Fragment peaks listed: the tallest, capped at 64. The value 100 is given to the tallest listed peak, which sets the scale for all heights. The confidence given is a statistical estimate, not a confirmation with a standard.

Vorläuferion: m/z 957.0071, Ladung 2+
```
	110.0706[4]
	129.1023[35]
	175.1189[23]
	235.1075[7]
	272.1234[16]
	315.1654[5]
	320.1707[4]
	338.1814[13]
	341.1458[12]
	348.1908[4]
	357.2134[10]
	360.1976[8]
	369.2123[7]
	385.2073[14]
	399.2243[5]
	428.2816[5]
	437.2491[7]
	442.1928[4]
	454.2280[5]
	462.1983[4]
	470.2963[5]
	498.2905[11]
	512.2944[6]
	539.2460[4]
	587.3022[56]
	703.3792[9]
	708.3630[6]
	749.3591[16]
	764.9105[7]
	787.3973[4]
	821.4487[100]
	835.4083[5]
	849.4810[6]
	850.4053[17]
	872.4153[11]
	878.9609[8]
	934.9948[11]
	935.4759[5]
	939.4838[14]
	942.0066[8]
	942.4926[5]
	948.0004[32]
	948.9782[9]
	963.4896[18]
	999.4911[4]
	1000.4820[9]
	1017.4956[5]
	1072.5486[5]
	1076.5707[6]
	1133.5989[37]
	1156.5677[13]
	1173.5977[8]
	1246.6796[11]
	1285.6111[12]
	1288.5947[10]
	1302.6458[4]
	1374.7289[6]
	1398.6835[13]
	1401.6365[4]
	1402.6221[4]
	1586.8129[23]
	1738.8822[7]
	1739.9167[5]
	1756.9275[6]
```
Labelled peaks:
  175.12 y1 +R
  703.38 y6
  1017.50 y9 +QGE
  1173.60 y11 +GV
  587.30 y11²⁺
  1302.65 y12 +E
  708.36 y13²⁺ +L
  764.91 y14²⁺ +L
  821.45 y15²⁺ +L
  1756.93 y16 +D
  878.96 y16²⁺
  272.12 b3 +GVD
  385.21 b4 +L
  498.29 b5 +L
  1738.88 b17
  512.29 y4-NH3
  872.42 y8-NH3
  999.49 y9-H2O
  1000.48 y9-NH3
  1156.57 y11-NH3
  1285.61 y12-NH3
  1398.68 y13-NH3
  129.10 a2
  357.21 a4
  470.30 a5
  948.00 parent-H2O²⁺
  399.22 int(LEGV)
What it could be:
  GVDLLLEGVQGESSPTRR, probability 0.99
Elemental formula: C80H137N25O29
Monoisotopic mass: 1912.0014 Da
Intensity explained: 58%
Bonds covered: 9 of 17
Observed mass: 1912.000 Da
Order not shown by the fragments: G1-V2, G8-V9, Q10-E12, S13-R17

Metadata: Sample conditions: run type: standard. Peptide fragmentation: HCD. No biological sample was used; the peptides were synthesised.